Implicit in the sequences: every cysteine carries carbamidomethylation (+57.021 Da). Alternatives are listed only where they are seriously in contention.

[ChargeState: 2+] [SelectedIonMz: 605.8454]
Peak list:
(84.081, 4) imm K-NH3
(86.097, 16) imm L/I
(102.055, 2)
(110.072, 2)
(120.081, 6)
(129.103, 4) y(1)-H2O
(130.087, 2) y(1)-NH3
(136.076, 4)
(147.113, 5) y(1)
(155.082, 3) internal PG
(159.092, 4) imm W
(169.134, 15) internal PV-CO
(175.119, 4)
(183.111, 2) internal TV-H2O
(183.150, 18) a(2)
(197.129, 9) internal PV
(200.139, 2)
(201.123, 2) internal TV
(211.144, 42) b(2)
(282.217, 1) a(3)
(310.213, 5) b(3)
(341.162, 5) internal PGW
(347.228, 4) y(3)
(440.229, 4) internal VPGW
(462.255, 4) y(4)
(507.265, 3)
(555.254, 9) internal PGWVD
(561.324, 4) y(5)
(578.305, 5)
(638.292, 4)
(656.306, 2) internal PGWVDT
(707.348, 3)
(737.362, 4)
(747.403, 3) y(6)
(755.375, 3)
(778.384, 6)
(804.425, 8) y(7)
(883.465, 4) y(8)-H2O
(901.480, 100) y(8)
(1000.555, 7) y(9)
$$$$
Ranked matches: {"LPVPGWVDTVK": 0.99}
Chemical formula: C58H91N13O15 | Backbone bonds with an ion: 8 of 10 | Protein match: 40S ribosomal protein S19 (SMACR_02105, A0A8S8ZGC6) | Location: 29-39 | Observed mass: 1209.676 Da

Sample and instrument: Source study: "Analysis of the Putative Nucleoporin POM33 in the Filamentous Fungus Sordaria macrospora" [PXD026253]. Material from Sordaria macrospora was analysed. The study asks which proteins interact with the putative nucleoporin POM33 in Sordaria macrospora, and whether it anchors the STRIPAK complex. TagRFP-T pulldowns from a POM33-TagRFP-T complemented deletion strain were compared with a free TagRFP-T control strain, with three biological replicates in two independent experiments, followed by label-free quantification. Conditions of this sample: material: mycelium; medium: biomalt maize medium (BMM), liquid; time: 3 days growth; extract: anti-TagRFP-T pulldown, in-gel tryptic digest. Proteolysis was carried out with trypsin. These spectra were measured on Q Exactive HF. The software merged each recognised isotope cluster into one peak at charge 1.